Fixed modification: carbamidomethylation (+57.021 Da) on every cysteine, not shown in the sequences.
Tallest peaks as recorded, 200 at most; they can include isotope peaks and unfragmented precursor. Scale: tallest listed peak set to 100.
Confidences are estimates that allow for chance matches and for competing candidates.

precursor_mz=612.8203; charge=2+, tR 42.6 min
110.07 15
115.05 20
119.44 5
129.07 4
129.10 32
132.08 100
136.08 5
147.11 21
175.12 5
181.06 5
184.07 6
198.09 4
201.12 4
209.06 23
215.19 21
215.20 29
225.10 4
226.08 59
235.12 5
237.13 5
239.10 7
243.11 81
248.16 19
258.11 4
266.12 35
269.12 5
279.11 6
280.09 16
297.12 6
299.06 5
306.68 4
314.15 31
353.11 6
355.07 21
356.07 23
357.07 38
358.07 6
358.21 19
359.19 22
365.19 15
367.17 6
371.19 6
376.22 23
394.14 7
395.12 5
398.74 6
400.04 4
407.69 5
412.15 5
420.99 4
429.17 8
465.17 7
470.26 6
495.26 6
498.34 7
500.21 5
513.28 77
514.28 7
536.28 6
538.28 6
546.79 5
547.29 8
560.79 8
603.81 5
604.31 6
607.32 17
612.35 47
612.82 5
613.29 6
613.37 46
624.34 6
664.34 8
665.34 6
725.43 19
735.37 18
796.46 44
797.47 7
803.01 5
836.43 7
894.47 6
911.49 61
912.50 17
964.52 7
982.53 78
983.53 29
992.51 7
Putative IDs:
#1 NQADALVHQTK: 0.99
Mods: none; Molecular formula: C51H85N17O18; Calculated monoisotopic mass: 1223.6258 Da; Cleavages seen: 9 of 10; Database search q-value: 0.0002; Measured neutral mass: 1223.626 Da; Order not shown by the fragments: N1-Q2
Matched peaks:
ion	m/z
y1	147.11
y2	248.16
y3	376.22
y4	513.28
y5++	306.68
y6	725.43
y7	796.46
y7++	398.74
y8	911.49
y9	982.53
b2	243.11
b3	314.15
b4	429.17
b5	500.21
y1-H2O	129.10
y3-H2O	358.21
y3-NH3	359.19
y4-H2O	495.26
y8-NH3	894.47
y9-H2O	964.52
y10-H2O++	546.79
y10-NH3++	547.29
b2-H2O	225.10
b2-NH3	226.08
b3-NH3	297.12
b4-NH3	412.15
precursor-H2O++	603.81
precursor-NH3++	604.31
precursor++	612.82
internal-VH	237.13
internal-ADA	258.11
internal-HQ	266.12
internal-VHQ	365.19
internal-HQT	367.17
internal-ADAL	371.19
immonium H	110.07
y4 M+1	514.28
y7 M+1	797.47
y8 M+1	912.50
y9 M+1	983.53

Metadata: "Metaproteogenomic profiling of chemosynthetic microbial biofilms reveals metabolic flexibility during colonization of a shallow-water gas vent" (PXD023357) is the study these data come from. The proteins were cleaved with trypsin.